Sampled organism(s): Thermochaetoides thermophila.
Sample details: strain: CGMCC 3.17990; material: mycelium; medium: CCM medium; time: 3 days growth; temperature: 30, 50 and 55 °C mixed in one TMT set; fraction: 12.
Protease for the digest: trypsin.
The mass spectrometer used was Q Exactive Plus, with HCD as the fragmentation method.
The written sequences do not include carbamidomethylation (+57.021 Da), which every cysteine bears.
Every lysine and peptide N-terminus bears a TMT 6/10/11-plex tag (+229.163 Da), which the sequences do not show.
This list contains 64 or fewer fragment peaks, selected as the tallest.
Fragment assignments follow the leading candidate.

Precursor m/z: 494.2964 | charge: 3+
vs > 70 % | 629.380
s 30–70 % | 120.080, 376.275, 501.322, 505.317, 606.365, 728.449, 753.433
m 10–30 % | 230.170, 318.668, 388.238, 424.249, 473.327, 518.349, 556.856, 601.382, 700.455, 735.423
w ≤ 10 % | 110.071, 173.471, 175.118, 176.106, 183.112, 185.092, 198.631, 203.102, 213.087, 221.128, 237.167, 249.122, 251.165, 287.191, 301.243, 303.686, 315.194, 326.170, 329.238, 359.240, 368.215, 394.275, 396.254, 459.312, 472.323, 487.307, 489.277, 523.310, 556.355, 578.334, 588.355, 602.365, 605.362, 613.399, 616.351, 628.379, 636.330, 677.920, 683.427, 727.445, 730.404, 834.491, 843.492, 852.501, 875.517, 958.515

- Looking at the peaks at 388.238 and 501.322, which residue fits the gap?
  Gap: 113.084 | Match: leucine or isoleucine (L/I) | Residue mass: 113.084

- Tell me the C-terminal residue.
  K (lysine).

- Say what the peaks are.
  376.275,y1+
505.317,y2+
606.365,y3+
303.686,y3++
753.433,y4+
852.501,y5+
388.238,b2+
501.322,b3+
629.380,b4+
728.449,b5+
875.517,b6+
487.307,y2-H2O+
588.355,y3-H2O+
735.423,y4-H2O+
368.215,y4-H2O++
834.491,y5-H2O+
473.327,a3+
601.382,a4+
700.455,a5+
221.128,FT-CO internal
249.122,FT internal
120.080,F immonium
230.170,whole tag

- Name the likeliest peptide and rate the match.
  1. TGIQVFTEK, 98%

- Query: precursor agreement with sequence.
  The theoretical value, m/z 494.2974, yields a relative error of -2.0 ppm.

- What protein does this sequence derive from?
  Thiosulfate sulfurtransferase-like protein (CTHT_0048050, G0SAW7, Chaetomium thermophilum), residues 90 to 98.

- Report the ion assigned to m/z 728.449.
  m/z: 728.449 | Ion: b5+ | Description: the first 5 residues (TGIQV), charge 1+

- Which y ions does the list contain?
  y1, y2, y3, y4 and y5.